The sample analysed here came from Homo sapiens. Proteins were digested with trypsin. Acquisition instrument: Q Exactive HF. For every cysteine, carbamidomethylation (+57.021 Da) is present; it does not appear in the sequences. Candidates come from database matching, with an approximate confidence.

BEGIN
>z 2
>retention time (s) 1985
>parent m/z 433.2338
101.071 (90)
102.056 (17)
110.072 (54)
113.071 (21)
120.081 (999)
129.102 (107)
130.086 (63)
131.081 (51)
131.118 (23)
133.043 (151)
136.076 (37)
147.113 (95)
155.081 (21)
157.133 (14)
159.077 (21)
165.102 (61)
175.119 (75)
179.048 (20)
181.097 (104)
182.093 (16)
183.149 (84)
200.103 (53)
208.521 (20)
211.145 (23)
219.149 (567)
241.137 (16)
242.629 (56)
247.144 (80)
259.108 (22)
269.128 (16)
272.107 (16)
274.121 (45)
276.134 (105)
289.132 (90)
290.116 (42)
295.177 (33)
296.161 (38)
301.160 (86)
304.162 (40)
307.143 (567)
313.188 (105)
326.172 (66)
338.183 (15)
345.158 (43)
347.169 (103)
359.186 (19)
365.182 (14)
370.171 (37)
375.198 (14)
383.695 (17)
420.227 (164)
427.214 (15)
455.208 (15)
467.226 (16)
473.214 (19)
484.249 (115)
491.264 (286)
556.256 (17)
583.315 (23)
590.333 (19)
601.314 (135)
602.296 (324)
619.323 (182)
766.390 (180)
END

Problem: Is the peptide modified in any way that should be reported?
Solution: The answer is no.

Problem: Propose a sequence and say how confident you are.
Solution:
* VFQALCK [99%]

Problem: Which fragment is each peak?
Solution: 147.113 y(1); 307.143 y(2); 420.227 y(3); 491.264 y(4); 619.323 y(5); 766.390 y(6); 383.695 y(6)²⁺; 247.144 b(2); 375.198 b(3); 129.102 y(1)-H2O; 130.086 y(1)-NH3; 289.132 y(2)-H2O; 290.116 y(2)-NH3; 602.296 y(5)-NH3; 219.149 a(2); 200.103 internal QA; 274.121 internal LC; 276.134 internal FQ; 313.188 internal QAL; 345.158 internal ALC; 347.169 internal FQA; 473.214 internal QALC; 101.071 immonium Q; 120.081 immonium F; 133.043 immonium C(cam)

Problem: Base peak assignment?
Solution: That's immonium F at m/z 120.081, in other words the immonium ion of phenylalanine.

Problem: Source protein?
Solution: Solute carrier family 12 member 1 (SLC12A1, Q13621), residues 518 to 524.

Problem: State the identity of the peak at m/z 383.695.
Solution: m/z 383.695 is due to y(6)²⁺, that is, the last 6 residues (FQALCK), charge 2+.